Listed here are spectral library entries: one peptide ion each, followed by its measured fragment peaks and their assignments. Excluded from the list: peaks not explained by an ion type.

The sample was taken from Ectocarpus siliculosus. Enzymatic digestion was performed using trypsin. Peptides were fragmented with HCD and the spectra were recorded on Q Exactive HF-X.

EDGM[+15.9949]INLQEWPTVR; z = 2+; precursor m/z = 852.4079
175.119 412 y(1)
302.097 136 b(3)
431.123 513 b(4)-H2O
449.133 226 b(4)
472.288 999 y(4)
658.368 483 y(5)
787.412 327 y(6)
915.474 583 y(7)
1028.560 327 y(8)
1142.597 692 y(9)
1255.681 211 y(10)
P(correct): 99%

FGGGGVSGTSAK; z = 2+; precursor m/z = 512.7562
72.082 131 Imm-V
74.061 94 Imm-T
84.082 104 Imm-K-NH3
120.081 999 Imm-F
129.103 295 y(1)-H2O
130.087 86 y(1)-NH3
147.113 170 y(1)
177.102 164 a(2)
201.123 58 y(2)-NH3
205.097 242 b(2)
262.118 54 b(3)
305.182 49 y(3)
463.255 70 y(5)
503.751 44 p-H2O^2+
504.246 42 p-NH3^2+
550.285 215 y(6)
631.341 119 y(7)-H2O
649.351 41 y(7)
706.374 58 y(8)
763.396 62 y(9)
820.417 128 y(10)
877.439 198 y(11)
P(correct): 99%